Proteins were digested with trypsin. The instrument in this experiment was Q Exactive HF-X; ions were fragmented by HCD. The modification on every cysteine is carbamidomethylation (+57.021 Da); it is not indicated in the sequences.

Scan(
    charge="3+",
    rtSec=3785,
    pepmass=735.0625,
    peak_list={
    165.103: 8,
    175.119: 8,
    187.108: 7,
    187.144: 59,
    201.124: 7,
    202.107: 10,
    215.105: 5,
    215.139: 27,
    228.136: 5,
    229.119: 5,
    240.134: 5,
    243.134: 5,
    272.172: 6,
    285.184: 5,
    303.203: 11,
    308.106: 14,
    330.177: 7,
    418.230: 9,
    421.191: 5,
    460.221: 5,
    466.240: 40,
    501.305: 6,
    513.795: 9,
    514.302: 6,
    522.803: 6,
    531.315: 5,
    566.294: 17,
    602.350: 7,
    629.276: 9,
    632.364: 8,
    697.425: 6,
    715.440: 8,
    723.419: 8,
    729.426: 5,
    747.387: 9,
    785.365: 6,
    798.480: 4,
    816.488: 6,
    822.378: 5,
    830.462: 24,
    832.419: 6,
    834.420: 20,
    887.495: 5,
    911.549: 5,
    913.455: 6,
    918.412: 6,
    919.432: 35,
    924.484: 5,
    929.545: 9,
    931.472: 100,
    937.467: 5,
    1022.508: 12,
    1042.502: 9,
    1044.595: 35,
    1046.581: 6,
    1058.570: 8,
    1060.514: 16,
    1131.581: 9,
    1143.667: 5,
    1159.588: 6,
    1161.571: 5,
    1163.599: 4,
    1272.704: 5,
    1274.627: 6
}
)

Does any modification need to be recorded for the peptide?
No, none.

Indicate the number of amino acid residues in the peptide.
21 residues.

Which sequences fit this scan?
{"TLTGKTITLDVEPSDTIDGVK": "confident"}

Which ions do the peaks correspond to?
187.108 (internal DV-28) | 187.144 (a2) | 201.124 (internal LD-28) | 215.105 (internal DV) | 215.139 (b2) | 229.119 (internal LD) | 303.203 (y3) | 418.230 (y4) | 466.240 (y9(2+)) | 501.305 (b5) | 513.795 (b10-18(2+)) | 522.803 (b10(2+)) | 531.315 (y5) | 602.350 (b6) | 629.276 (internal PSDTID) | 632.364 (y6) | 697.425 (b7-18) | 715.440 (b7) | 747.387 (y7) | 798.480 (b8-18) | 816.488 (b8) | 834.420 (y8) | 911.549 (b9-18) | 913.455 (y9-18) | 931.472 (y9) | 1042.502 (y10-18) | 1044.595 (b10) | 1060.514 (y10) | 1143.667 (b11) | 1159.588 (y11) | 1272.704 (b12) | 1274.627 (y12)